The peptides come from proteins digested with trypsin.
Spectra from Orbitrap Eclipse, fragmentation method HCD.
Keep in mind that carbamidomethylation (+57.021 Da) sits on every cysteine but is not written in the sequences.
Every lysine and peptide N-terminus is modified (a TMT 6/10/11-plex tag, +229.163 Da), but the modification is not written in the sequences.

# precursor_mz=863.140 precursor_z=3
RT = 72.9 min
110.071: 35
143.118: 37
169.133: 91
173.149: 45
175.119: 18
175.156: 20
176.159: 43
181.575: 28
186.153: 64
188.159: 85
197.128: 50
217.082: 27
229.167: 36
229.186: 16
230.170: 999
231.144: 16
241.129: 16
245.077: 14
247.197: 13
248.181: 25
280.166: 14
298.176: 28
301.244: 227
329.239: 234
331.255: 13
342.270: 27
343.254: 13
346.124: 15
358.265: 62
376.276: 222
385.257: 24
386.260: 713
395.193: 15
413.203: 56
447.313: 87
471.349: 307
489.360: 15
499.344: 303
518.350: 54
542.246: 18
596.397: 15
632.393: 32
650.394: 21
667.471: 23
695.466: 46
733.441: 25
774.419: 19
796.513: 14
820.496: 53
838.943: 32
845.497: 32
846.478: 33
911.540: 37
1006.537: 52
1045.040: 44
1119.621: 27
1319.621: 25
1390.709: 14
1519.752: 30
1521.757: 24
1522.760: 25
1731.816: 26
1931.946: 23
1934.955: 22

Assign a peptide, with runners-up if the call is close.
1. VGIPVTDENGTRLGESTNAAK (prob. 99%)

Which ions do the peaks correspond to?
230.170 tag ion | 386.260 b2 | 471.349 a3 | 499.344 b3 | 329.239 b1 | 301.244 a1 | 376.276 y1 | 169.133 PV-CO internal | 447.313 y2 | 358.265 a2 | 413.203 PVTD internal | 518.350 y3 | 1006.537 y8 | 197.128 PV internal | 695.466 b5 | 1045.040 y18++ | 911.540 b7 | 838.943 y14++ | 632.393 y4 | 298.176 PVT internal | 217.082 TD internal | 1119.621 y9 | 733.441 y5 | 667.471 a5 | 774.419 y13++ | 542.246 PVTDE internal | 346.124 TDE internal | 596.397 b4 | 280.166 PVT-H2O internal | 796.513 b6 | 245.077 DE internal

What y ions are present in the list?
y1, y2, y3, y4, y5, y8, y9, y13, y14 and y18.

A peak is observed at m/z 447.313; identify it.
m/z 447.313 is assigned as y2, that is, the last 2 residues (AK), charge 1+.

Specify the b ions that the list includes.
b1, b2, b3, b4, b5, b6 and b7.

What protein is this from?
Sideroflexin-1 (Sfxn1, Q99JR1), residues 203 to 223.